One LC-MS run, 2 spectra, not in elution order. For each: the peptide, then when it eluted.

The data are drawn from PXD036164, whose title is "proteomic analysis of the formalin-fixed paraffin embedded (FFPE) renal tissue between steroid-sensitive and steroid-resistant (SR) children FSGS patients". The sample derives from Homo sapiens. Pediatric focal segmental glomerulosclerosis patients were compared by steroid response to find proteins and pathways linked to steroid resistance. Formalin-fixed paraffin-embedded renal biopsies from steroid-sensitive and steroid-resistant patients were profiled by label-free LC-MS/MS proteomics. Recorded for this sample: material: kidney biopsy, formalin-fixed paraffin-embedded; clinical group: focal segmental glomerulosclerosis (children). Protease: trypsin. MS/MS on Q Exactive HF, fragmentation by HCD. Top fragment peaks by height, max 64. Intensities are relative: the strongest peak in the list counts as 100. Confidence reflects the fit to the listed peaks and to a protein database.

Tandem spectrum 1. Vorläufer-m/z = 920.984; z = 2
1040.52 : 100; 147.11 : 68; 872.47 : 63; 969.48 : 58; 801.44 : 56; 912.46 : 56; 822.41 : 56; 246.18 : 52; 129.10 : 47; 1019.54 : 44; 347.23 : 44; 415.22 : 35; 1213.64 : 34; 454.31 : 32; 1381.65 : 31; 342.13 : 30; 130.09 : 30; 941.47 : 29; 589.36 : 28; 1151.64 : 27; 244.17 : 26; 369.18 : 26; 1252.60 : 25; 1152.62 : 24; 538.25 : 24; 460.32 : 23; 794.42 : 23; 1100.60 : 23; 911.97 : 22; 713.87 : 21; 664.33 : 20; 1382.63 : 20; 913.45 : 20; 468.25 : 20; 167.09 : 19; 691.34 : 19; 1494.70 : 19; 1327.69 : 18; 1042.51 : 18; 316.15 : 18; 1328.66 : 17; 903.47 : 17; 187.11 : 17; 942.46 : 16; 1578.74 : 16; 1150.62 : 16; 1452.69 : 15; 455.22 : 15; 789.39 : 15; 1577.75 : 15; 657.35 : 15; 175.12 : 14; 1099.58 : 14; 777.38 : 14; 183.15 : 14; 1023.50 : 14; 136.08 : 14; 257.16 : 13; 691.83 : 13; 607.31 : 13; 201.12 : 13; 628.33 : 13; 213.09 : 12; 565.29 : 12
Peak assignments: 147.11 (y1), 246.18 (y2), 347.23 (y3), 460.32 (y4), 589.36 (y5), 801.44 (y7), 872.47 (y8), 1019.54 (y9), 1213.64 (y10), 607.31 (y10++), 1327.69 (y11), 664.33 (y11++), 713.87 (y12++), 187.11 (b2), 415.22 (b4), 628.33 (b6), 822.41 (b7), 969.48 (b8), 1040.52 (b9), 1252.60 (b11), 1381.65 (b12), 691.34 (b12++), 1494.70 (b13), 129.10 (y1-H2O), 130.09 (y1-NH3), 1023.50 (b9-NH3), 1577.75 (b14-H2O), 1578.74 (b14-NH3), 789.39 (b14-H2O++), 794.42 (a7), 911.97 (precursor-H2O++), 912.46 (precursor-NH3++), 201.12 (int SL), 213.09 (int PD), 316.15 (int SLD), 342.13 (int PDE), 455.22 (int PDEL)
Best hit: VSLDVNH[+57.0215]FAPDELTVK - probable
Retention time: 39.7 min

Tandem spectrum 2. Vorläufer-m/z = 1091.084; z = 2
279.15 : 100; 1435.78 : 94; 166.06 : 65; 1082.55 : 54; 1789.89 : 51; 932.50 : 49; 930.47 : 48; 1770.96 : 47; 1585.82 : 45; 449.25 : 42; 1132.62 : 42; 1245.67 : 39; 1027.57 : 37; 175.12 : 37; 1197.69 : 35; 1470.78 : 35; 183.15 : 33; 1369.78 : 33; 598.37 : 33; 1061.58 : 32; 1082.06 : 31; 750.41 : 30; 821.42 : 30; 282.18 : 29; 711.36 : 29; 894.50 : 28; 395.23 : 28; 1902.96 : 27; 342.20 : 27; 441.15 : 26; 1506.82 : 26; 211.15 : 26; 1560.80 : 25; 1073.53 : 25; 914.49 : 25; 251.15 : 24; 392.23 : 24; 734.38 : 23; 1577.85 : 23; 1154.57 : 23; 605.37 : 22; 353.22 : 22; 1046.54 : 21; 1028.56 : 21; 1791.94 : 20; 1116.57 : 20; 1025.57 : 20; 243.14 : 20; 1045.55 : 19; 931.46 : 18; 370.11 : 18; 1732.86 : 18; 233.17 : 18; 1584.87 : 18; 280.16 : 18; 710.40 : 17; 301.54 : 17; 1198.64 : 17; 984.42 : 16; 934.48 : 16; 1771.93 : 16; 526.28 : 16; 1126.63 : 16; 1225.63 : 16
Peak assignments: 175.12 (y1), 914.49 (y8), 1027.57 (y9), 1197.69 (y11), 1470.78 (y14), 1585.82 (y15), 1732.86 (y16), 1789.89 (y17), 1902.96 (y18), 166.06 (b1), 279.15 (b2), 392.23 (b3), 449.25 (b4), 1154.57 (b11), 251.15 (a2), 1082.06 (precursor-H2O++), 1082.55 (precursor-NH3++)
Best hit: [+27.9949]-HILGFDTGDAVLNEAAQILR - probable
Retention time: 72.7 min